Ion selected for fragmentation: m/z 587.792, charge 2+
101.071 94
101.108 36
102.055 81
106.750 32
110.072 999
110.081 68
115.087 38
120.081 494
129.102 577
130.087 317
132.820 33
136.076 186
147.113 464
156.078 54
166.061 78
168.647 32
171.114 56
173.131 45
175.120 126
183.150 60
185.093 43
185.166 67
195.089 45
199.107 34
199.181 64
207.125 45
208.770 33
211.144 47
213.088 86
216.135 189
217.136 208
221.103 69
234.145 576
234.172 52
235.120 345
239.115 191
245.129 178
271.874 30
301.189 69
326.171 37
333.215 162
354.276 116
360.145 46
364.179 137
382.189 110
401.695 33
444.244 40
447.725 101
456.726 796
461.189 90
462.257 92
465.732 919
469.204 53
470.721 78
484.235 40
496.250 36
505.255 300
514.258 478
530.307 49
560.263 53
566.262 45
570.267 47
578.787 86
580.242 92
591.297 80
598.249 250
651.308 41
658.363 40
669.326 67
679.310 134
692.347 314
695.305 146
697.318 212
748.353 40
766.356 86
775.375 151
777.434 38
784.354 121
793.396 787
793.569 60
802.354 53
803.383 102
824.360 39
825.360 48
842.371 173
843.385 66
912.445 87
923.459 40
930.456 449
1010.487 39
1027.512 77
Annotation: 147.11 is y1 | 234.15 is y2 | 333.22 is y3 | 462.26 is y4 | 591.30 is y5 | 692.35 is y6 | 793.40 is y7 | 930.46 is y8 | 465.73 is y8²⁺ | 1027.51 is y9 | 514.26 is y9²⁺ | 245.13 is b2 | 382.19 is b3 | 842.37 is b7 | 129.10 is y1-H2O | 130.09 is y1-NH3 | 216.14 is y2-H2O | 444.24 is y4-H2O | 912.45 is y8-H2O | 456.73 is y8-H2O²⁺ | 1010.49 is y9-NH3 | 505.26 is y9-H2O²⁺ | 364.18 is b3-H2O | 824.36 is b7-H2O | 217.14 is a2 | 578.79 is precursor-H2O²⁺ | 207.13 is int(PH-CO) | 221.10 is int(HT-H2O) | 235.12 is int(PH) | 239.12 is int(HT) | 461.19 is int(TTEE) | 469.20 is int(HTTE) | 566.26 is int(PHTTE) | 695.31 is int(PHTTEE) | 101.11 is Imm-K | 102.06 is Imm-E | 110.07 is Imm-H | 120.08 is Imm-F
Sequences that fit:
#1 FPHTTEEVSK (prob. 99%)
Molecular formula: C52H79N13O18
Theoretical neutral mass: 1173.5666 Da
Bond coverage: 9 of 9
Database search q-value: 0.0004
Protein match: D-lactate dehydrogenase [cytochrome] 1, mitochondrial (DLD1, P32891)
Organism: Saccharomyces cerevisiae
Order not shown by the fragments: none

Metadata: Taxonomy: Saccharomyces cerevisiae. Sample conditions: material: mitochondria; genotype: wild type; method: Orbitrap Exploris 480, DDA positive mode. Enzyme: trypsin. MS2 fragmentation method: HCD.